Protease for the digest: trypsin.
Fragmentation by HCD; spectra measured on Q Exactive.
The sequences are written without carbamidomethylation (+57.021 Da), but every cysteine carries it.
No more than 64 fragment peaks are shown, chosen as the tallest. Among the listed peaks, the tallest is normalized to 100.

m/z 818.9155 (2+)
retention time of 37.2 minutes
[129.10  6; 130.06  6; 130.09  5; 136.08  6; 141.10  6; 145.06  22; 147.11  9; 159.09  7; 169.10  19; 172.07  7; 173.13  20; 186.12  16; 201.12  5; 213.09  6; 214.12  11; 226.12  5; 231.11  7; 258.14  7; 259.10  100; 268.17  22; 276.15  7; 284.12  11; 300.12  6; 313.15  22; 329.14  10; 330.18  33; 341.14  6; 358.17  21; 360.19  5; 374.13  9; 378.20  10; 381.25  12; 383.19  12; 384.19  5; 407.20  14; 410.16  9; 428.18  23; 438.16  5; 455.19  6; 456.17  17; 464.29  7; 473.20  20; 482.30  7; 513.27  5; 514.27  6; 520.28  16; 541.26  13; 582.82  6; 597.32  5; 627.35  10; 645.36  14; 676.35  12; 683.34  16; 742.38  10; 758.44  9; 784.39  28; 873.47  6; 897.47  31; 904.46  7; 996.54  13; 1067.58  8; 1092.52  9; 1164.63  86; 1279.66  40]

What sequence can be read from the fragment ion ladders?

Neutral precursor mass: 1635.816 Da, from m/z 818.9155 at charge 2+.

y ladder from the C-terminus, baseline water + proton = 19.018:
y1 147.11: +128.09 = K
y2 276.15: +129.04 = E
y3 407.20: +131.05 = M
y4 520.28: +113.08 = L/I
y5 683.34: +163.06 = Y
y6 784.39: +101.05 = T
y7 897.47: +113.08 = L/I
y8 996.54: +99.07 = V
y9 1067.58: +71.04 = A
y10 1164.63: +97.05 = P
y11 1279.66: +115.03 = D
Whole peptide (MH+) minus the last y ion: 357.16 = residues not identified by this step

b series, read from the N-terminus, beginning at a proton (1.007):
b2 145.06: +144.05 = possibly G + S
b3 259.10: +114.04 = N
b4 358.17: +99.07 = V
b5 473.20: +115.03 = D

Result: [144.05 Da]NVDPAVLTYLMEK, incomplete where a mass is shown. Leu and Ile weigh the same, so both are written L.

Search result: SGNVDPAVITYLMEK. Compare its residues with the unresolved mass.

SG weighs 144.053, for the gap of 144.05.
Whole peptide: calculated 1635.818 Da, measured 1635.816.

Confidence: almost certain, 99%
Fragment annotation: 147.11: y1, 276.15: y2, 407.20: y3, 520.28: y4, 683.34: y5, 784.39: y6, 897.47: y7, 996.54: y8, 1067.58: y9, 1164.63: y10, 582.82: y10^2+, 1279.66: y11, 145.06: b2, 259.10: b3, 358.17: b4, 473.20: b5, 129.10: y1-H2O, 130.09: y1-NH3, 258.14: y2-H2O, 341.14: b4-NH3, 455.19: b5-H2O, 456.17: b5-NH3, 231.11: a3, 330.18: a4, 141.10: internal-PA-CO, 169.10: internal-PA, 172.07: internal-GN, 186.12: internal-NV-CO, 213.09: internal-DP, 214.12: internal-NV, 268.17: internal-PAV, 284.12: internal-DPA, 329.14: internal-NVD, 360.19: internal-ITY-H2O, 378.20: internal-ITY, 381.25: internal-PAVI, 383.19: internal-VDPA, 482.30: internal-PAVIT, 645.36: internal-PAVITY, 136.08: imm. Y